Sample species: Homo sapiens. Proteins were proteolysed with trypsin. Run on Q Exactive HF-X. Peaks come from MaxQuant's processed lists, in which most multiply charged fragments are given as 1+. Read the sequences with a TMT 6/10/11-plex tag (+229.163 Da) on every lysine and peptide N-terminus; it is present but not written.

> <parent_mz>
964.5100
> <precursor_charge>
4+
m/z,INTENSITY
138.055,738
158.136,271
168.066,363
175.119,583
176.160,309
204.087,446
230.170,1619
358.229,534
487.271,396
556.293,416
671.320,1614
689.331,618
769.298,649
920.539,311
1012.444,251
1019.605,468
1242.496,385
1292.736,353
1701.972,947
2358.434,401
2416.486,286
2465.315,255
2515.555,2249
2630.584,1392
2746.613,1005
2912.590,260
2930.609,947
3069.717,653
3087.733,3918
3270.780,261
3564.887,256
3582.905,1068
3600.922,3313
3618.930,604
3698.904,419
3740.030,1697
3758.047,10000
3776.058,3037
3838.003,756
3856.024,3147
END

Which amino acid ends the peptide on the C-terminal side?
R (arginine).

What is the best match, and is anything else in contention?
QES(+79.97)DPEDDDVKKPALQSSVVATSKER
Posterior probability: 99%
Other candidates: none in contention

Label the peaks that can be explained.
- 175.12: y1
- 230.17: tag ion
- 358.23: b1
- 487.27: b2
- 556.29: b3-H3PO4
- 671.32: b4-H3PO4
- 769.30: b4
- 920.54: y6
- 1012.44: b7-H3PO4
- 1019.61: y7
- 1242.50: b9-H3PO4
- 1292.74: y10
- 1701.97: y14
- 2416.49: y16
- 2465.32: b16-H3PO4
- 2515.56: y17
- 2630.58: y18
- 3069.72: y22-NH3
- 3270.78: y24-H3PO4
- 3582.91: b25-H3PO4

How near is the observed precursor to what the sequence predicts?
The calculated m/z comes out at 964.5103, for an error of -0.3 ppm.

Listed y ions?
y1, y6, y7, y10, y14, y16, y17 and y18.